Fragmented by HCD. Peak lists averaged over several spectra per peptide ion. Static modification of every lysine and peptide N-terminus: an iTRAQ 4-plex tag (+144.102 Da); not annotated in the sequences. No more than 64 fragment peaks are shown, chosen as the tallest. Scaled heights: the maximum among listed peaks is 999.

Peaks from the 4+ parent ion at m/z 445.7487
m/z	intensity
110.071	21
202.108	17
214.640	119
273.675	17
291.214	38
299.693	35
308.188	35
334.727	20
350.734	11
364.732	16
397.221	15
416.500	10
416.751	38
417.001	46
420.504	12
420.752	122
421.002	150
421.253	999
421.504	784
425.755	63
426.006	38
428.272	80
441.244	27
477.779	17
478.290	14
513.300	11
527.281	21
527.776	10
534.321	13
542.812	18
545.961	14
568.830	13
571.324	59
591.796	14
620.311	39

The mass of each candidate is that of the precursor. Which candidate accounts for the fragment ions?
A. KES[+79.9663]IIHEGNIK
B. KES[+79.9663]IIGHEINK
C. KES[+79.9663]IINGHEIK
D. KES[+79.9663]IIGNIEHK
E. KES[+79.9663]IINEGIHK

The answer is E, KES[+79.9663]IINEGIHK. Compare the matched b and y ions: 5 for A, 5 for B, 6 for C, 7 for D and 10 for E.

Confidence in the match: secure, 99%
Peak annotations: 291.214 [y1], 428.272 [y2], 214.640 [y2^2], 299.693 [y4^2], 477.779 [y7^2], 534.321 [y8^2], 273.675 [b2^2], 527.281 [b6^2], 591.796 [b7^2], 620.311 [b8^2], 568.830 [y9-H3PO4^2], 308.188 [b3-H3PO4^2], 364.732 [b4-H3PO4^2], 478.290 [b6-H3PO4^2], 542.812 [b7-H3PO4^2], 571.324 [b8-H3PO4^2], 441.244 [prec-H2O^4], 110.071 [imm(H)], 527.776 [b6^2 13C]